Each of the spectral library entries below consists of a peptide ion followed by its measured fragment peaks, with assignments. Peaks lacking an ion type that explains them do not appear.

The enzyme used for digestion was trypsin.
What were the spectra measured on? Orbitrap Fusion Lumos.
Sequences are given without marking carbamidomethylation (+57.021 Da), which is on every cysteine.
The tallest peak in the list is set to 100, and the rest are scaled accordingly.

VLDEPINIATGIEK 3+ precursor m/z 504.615
129.1021;25% y1-H2O
141.0656;17% internal TG-H2O
147.1128;28% y1
159.0764;26% internal TG
185.1646;36% a2
258.1453;24% y2-H2O
276.1561;20% y2
325.1875;31% internal PIN
328.1871;16% b3
342.1302;33% internal DEP
446.2611;24% y4
457.2316;27% b4
547.3092;69% y5
554.2830;31% b5
618.3463;100% y6
731.4296;31% y7
781.4059;20% b7
845.4734;47% y8
Confidence: 0.99

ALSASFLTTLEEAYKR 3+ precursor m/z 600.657
157.1335;33% a2
159.0764;4% internal SA
175.1192;8% y1
185.1287;13% b2
207.1130;6% internal SF-CO
215.1392;3% internal LT
228.0985;5% internal SAS-H2O
235.1079;6% internal SF
243.1345;3% internal LE
244.1661;13% a3
246.1087;6% internal SAS
254.1505;5% b3-H2O
272.1617;3% b3
393.1775;3% internal SASF
466.2784;4% y3
537.3143;9% y4
666.3580;15% y5
795.3995;33% y6
908.4843;31% y7
1009.5293;54% y8
1092.5698;3% y9-H2O
1093.5601;3% y9-NH3
1110.5784;100% y9
1205.6489;7% y10-H2O
1223.6638;45% y10
1370.7251;11% y11
1439.7534;3% y12-H2O
1457.7698;18% y12
1528.8005;5% y13
1597.8157;5% y14-H2O
1615.8298;18% y14
Confidence: 0.99